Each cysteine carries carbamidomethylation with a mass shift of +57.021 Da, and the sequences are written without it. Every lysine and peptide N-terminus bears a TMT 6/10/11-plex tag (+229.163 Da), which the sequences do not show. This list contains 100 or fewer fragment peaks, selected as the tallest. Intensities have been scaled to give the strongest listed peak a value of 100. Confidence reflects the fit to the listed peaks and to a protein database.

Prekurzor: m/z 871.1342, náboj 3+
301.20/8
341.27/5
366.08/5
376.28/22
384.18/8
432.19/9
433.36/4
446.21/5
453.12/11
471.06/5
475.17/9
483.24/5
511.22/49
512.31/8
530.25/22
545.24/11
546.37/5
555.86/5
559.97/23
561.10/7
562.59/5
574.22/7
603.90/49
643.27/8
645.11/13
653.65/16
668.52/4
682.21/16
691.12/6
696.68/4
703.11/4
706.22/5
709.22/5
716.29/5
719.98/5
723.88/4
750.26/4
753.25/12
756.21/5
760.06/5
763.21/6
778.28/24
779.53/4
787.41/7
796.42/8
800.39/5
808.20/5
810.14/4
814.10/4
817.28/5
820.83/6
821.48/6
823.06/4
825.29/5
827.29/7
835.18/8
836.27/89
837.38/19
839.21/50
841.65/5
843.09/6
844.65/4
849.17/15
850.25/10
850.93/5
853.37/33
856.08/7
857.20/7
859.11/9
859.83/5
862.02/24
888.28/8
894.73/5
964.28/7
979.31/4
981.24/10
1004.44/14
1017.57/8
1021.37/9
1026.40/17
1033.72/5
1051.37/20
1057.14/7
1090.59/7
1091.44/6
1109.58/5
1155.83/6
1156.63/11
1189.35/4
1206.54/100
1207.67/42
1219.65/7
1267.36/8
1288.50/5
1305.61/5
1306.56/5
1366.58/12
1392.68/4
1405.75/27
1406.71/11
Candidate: APLPPMPASQSVPQDLAHIQER (99%)
Chemical formula: C112[13C]4H188N31[15N]O34S; Precursor error: +0.6 ppm; Matched intensity: 46%; Species: Homo sapiens; Precursor neutral mass: 2610.381 Da
Peaks accounted for: 301.20 b1 | 432.19 y3 | 483.24 a3 | 511.22 b3 | 512.31 b3 13C | 545.24 y4 | 603.90 y10(2+) | 653.65 b11(2+) or y11(2+) | 682.21 y5 | 753.25 y6 | 836.27 b6 | 837.38 b6 13C | 888.28 y16(2+) | 981.24 y8 | 1004.44 b8 | 1051.37 y19(2+) | 1090.59 b19(2+) | 1109.58 y9 | 1206.54 y10 | 1207.67 y10 13C | 1305.61 y11 | 1306.56 b11 | 1392.68 y12 | 1405.75 b12 | 1406.71 b12 13C

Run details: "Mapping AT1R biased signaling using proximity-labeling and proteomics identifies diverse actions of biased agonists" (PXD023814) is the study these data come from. Sampled organism(s): Homo sapiens. Experimental condition: material: cells (streptavidin-enriched proximity-labeled proteins); genotype: doxycycline-inducible AT1R-APEX overexpression; extract: biotin-streptavidin enrichment; method: TMT multiplexed labeling, Orbitrap. Digestion: trypsin. Fragment ions were generated by CID. Fragments were measured at unit resolution, so match them within 0.5 m/z.